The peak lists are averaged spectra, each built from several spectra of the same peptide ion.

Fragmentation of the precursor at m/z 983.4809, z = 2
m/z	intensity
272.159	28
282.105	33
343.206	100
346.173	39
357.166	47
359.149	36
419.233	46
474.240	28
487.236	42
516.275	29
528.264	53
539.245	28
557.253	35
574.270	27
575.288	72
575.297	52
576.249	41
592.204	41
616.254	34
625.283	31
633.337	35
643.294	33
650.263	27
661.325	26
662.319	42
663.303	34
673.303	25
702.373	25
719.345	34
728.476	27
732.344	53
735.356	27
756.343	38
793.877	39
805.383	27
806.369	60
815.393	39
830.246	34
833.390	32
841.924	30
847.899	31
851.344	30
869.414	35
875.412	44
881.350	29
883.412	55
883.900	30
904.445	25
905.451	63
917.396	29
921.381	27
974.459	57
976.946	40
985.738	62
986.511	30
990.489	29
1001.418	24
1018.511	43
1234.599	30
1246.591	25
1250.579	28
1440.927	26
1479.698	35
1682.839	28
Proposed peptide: TVASQSSATDIVSSGTMPAR [confident, 98%]
Modifications: none
Theoretical neutral mass: 1964.9473 Da
Stretches of unproven order: T1-V2, S4-Q5, S14-G15, P18-R20
Interpreted peaks: 343.21 y3+; 474.24 y4+; 575.30 y5+; 719.35 y7+; 806.37 y8+; 905.45 y9+; 1018.51 y10+; 1234.60 y12+; 1479.70 y15+; 847.90 y17++; 883.41 y18++; 272.16 b3+; 487.24 b5+; 574.27 b6+; 661.33 b7+; 732.34 b8+; 833.39 b9+; 557.25 b6-NH3+; 643.29 b7-H2O+; 815.39 b9-H2O+; 974.46 p-H2O++; 883.90 y18++ isotope

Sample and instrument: Sample organism: Zea mays. Fragmentation | CID.